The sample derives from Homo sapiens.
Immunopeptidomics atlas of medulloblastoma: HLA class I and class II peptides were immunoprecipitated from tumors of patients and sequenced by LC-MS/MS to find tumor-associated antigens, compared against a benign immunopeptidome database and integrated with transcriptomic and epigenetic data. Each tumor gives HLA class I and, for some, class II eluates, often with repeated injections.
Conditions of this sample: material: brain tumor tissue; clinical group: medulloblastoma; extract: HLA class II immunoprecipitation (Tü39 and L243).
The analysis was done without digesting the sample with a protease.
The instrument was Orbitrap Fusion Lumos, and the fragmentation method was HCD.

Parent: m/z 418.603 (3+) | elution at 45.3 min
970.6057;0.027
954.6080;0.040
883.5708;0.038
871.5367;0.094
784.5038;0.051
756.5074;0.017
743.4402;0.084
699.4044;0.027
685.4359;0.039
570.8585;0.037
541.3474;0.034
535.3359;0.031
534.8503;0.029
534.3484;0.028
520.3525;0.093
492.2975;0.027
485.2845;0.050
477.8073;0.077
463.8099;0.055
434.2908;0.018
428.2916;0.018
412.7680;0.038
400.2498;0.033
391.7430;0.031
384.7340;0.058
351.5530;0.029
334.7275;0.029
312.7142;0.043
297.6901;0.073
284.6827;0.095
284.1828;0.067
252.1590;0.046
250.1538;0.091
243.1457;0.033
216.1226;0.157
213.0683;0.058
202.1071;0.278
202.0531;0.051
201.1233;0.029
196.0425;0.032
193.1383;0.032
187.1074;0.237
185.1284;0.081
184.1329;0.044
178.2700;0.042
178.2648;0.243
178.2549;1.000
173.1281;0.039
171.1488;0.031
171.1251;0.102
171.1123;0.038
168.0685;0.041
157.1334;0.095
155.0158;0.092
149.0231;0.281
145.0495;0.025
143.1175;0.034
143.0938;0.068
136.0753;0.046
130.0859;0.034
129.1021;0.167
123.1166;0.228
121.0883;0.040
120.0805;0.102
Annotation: a2 (157.1334), b2 (185.1284), y2 (187.1074), b8^2+ (434.2908), b9^2+ (477.8073), b10^2+ (534.3484), b10^2+ iso1 (534.8503), y10^2+ (535.3359), y11^2+ (570.8585), y7 (743.4402), y8 (871.5367), b9 (954.6080), y9 (970.6057)
Ranking:
* LAVVKSIRSIPA, probability 0.99
Modifications: none | Chemical formula: C57H104N16O15 | Theoretical neutral mass: 1252.7867 Da | Matched intensity: 16% | Source protein: Annexin A5 (ANXA5, P08758) | Position in protein: 238-249 | Species: Homo sapiens | Precursor neutral mass: 1252.787 Da | Residues the ladder does not order: S6-R8, P11-A12